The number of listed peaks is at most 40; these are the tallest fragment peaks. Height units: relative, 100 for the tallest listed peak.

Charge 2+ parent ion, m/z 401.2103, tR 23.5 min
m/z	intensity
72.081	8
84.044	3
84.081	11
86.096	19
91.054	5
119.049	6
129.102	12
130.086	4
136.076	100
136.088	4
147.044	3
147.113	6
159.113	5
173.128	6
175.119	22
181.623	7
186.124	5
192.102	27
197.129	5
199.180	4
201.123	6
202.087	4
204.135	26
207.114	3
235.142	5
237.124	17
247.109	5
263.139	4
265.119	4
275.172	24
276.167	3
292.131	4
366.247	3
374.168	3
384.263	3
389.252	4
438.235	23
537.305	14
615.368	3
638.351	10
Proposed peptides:
1. YTVYAGK - 0.99
Calculated monoisotopic mass: 800.4069 Da
Mass error: -1.0 ppm
Matched intensity: 69%
Cleavages seen: 6 of 6
Order taken from the database: none
What each peak is: [(72.08, "imm. V"), (84.08, "imm. K-17"), (129.10, "y1-18"), (130.09, "y1-17"), (136.08, "imm. Y"), (147.11, "y1"), (173.13, "internal TV-28"), (186.12, "y2-18"), (201.12, "internal TV"), (204.14, "y2"), (235.14, "internal VY-28"), (237.12, "a2"), (247.11, "b2-18"), (263.14, "internal VY"), (265.12, "b2"), (275.17, "y3"), (292.13, "internal YAG"), (438.24, "y4"), (537.31, "y5"), (638.35, "y6")]

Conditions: Sample: Arabidopsis thaliana. Sample details: genotype: DCS3 overexpression (HA tag); treatment: immunoprecipitation bait DCS3 (HA tag). Enzyme used for proteolysis: trypsin. Note that the data were acquired on Orbitrap Fusion with HCD fragmentation.